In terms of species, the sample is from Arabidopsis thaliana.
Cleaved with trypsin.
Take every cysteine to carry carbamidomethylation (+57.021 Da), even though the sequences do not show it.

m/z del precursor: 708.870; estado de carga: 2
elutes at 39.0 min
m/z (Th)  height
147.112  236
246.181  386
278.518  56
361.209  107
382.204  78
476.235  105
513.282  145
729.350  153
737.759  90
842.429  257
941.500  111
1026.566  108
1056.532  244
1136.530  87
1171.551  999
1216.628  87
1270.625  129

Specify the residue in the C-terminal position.
Lysine (K).

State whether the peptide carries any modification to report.
None.

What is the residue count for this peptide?
The peptide has 12 residues.

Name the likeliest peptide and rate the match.
TRDLENLVDDVK [near certain, 99%]

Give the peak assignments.
147.112	y1
246.181	y2
361.209	y3
476.235	y4
729.350	b6
842.429	b7
941.500	b8
1056.532	b9
1171.551	b10
1270.625	b11

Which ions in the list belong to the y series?
y1, y2, y3 and y4.

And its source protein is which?
AT5G14540 protein (At5g14540, B9DHK3), residues 159 to 170; it is shared, with other genes numbering 2.

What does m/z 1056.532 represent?
Peak at m/z 1056.532, assigned b9: the first 9 residues (TRDLENLVD), charge 1+.

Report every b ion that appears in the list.
b6, b7, b8, b9, b10 and b11.